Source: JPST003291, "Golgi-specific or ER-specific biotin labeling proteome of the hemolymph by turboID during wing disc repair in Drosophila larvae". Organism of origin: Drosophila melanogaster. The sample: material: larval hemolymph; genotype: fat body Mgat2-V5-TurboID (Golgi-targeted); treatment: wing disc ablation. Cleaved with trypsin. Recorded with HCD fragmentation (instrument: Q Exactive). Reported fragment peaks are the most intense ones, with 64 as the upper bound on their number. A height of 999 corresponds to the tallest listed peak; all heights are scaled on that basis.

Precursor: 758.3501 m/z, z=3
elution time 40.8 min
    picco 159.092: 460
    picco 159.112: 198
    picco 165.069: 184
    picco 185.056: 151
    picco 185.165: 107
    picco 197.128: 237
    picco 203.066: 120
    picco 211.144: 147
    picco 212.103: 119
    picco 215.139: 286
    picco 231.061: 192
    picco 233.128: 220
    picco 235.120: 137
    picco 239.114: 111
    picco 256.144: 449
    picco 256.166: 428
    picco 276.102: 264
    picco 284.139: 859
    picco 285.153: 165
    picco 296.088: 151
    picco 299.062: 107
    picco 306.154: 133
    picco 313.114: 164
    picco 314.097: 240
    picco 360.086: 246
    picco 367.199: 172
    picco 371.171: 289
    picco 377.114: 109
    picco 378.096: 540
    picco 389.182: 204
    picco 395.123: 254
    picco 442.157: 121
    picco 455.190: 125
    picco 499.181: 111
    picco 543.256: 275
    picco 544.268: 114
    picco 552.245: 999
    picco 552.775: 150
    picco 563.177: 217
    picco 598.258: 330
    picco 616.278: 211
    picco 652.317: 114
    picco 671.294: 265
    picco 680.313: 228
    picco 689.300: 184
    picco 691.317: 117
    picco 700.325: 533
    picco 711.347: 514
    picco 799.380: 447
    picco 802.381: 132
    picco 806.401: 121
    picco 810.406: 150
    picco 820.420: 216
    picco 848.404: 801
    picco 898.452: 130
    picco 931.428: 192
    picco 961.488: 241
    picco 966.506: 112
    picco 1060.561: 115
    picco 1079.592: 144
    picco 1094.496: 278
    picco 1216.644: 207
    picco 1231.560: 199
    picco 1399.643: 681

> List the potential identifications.
DDM(ox)QGVVLPAHYEIHPWSY
Match confidence: near certain

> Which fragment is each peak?
455.19 (y3+), 552.25 (y4+), 689.30 (y5+), 802.38 (y6+), 931.43 (y7+), 1094.50 (y8+), 1231.56 (y9+), 616.28 (y9++), 1399.64 (y11+), 700.33 (y11++), 806.40 (y13++), 231.06 (b2+), 378.10 (b3+), 563.18 (b5+), 671.29 (y5-H2O+), 691.32 (y11-H2O++), 314.10 (b3-CH4SO+), 360.09 (b3-H2O+), 442.16 (b4-CH4SO+), 499.18 (b5-CH4SO+), 203.07 (a2+), 256.17 (int(GVV)), 285.15 (int(QGV)), 306.15 (int(PAH)), 371.17 (int(PWS)), 543.26 (int(HYEI)), 598.26 (int(PAHYE)), 711.35 (int(PAHYEI)), 159.09 (W immonium)

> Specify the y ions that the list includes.
y3, y4, y5, y6, y7, y8, y9, y11 and y13.